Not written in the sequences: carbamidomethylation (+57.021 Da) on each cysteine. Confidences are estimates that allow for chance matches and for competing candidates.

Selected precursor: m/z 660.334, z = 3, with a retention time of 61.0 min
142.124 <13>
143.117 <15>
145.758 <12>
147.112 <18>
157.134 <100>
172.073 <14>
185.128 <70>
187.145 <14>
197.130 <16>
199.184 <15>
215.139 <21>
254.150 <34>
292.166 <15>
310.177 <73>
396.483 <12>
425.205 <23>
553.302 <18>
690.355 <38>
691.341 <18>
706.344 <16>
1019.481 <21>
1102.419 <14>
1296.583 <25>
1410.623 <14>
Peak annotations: y1 147.112, a2 157.134, NG internal 172.073, b2 185.128, LT-CO internal 187.145, LT-H2O internal 197.130, LT internal 215.139, y2-H2O 292.166, y2 310.177, y3 425.205, y4 553.302, y5 690.355, y8 1019.481, y11 1296.583, y12 1410.623
Possible peptides:
  ALLTGLNGGYDDVHKDYK [very strong, 99%]
Modifications: none
Bond coverage: 9 of 17
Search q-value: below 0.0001
Organism: Streptococcus pneumoniae
Neutral mass: 1977.980 Da
Residues whose order the peaks leave open: A1-L2, L3-L6, G8-Y10, D11-V13

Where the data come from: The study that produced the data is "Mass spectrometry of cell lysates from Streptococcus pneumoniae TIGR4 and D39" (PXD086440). The study covers Streptococcus pneumoniae TIGR4 and Streptococcus pneumoniae D39. The sample: strain: D39; genotype: wild type; material: cell lysate; extract: size-exclusion fractions 4-5, >10 kDa, SDS-PAGE band. The proteins underwent trypsin digestion. Analysis was carried out on Q Exactive HF.